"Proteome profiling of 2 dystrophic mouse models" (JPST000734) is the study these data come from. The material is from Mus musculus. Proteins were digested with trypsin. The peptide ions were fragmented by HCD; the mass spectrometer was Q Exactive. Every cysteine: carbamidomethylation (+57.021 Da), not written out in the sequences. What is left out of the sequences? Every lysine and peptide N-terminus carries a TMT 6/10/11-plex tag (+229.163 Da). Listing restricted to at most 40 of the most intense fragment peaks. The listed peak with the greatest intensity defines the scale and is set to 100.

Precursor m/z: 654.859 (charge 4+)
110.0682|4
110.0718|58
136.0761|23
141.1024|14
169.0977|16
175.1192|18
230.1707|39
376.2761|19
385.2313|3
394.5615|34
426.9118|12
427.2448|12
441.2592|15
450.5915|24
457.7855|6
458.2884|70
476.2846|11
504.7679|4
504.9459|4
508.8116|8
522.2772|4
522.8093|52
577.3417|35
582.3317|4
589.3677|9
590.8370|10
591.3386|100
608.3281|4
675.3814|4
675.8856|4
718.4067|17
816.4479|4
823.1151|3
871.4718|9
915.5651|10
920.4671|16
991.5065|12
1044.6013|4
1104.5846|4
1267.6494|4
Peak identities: y1 = 175.1192 | y4 = 476.2846 | y5 = 589.3677 | y6 = 718.4067 | y8 = 920.4671 | y9 = 991.5065 | y10 = 1104.5846 | y11 = 1267.6494 | b4 = 915.5651 | b4(2+) = 458.2884 | b5 = 1044.6013 | b5(2+) = 522.8093 | b6(2+) = 591.3386 | b6(3+) = 394.5615 | b7(3+) = 426.9118 | b8(2+) = 675.3814 | b8(3+) = 450.5915 | b9(3+) = 504.9459 | b6-H2O(2+) = 582.3317 | internal PA-CO = 141.1024 | internal PA = 169.0977 | imm H = 110.0718 | imm Y = 136.0761 | cleaved tag = 230.1707 | b7(3+) iso1 = 427.2448 | b8(2+) iso1 = 675.8856
Suggested sequence: KVNDEHPAYLASDEITTVR
P(correct): 0.99
Modified residues: only the fixed ones
Elemental formula: C109[13C]8H188N28[15N]2O37
Calculated mass: 2615.3961 Da
Bond coverage: 12 of 18
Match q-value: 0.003
Termini: one end was not made by the enzyme
Order not shown by the fragments: K1-D4, S12-D13, T16-V18